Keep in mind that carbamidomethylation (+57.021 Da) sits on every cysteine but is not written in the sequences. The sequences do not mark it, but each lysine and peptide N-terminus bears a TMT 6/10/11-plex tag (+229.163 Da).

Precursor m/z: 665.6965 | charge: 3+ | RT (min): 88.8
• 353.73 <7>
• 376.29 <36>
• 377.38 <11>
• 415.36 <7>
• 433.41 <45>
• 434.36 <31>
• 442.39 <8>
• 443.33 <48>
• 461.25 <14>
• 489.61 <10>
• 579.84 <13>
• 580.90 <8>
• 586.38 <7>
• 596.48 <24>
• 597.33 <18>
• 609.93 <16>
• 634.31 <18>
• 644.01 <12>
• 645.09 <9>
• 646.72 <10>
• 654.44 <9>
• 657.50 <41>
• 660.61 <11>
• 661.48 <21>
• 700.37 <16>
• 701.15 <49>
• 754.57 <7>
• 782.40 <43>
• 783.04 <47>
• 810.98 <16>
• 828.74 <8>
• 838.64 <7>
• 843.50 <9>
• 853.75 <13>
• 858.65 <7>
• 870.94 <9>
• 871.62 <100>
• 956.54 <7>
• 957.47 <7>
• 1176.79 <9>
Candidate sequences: {"AEGSEAAQLAEIYGK": 0.99}
Formula: C82[13C]8H145N19[15N]2O29 | Calculated mass: 1994.0726 Da
Peak annotations: 376.29 -> y1, 377.38 -> y1 isotope, 415.36 -> y2-H2O, 433.41 -> y2, 596.48 -> y3, 644.01 -> b11++, 700.37 -> b12++, 838.64 -> y5, 956.54 -> b8-NH3

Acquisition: Taxon: Mus musculus. Sample conditions: strain: Diversity Outbred; material: heart; mixed in run: 10 mice of ages 6, 12 and 18 months, both sexes. Digestion enzyme: trypsin. For these measurements the instrument was Orbitrap Fusion and fragmentation was done by CID. The fragment scans are low resolution (about ±0.5 m/z).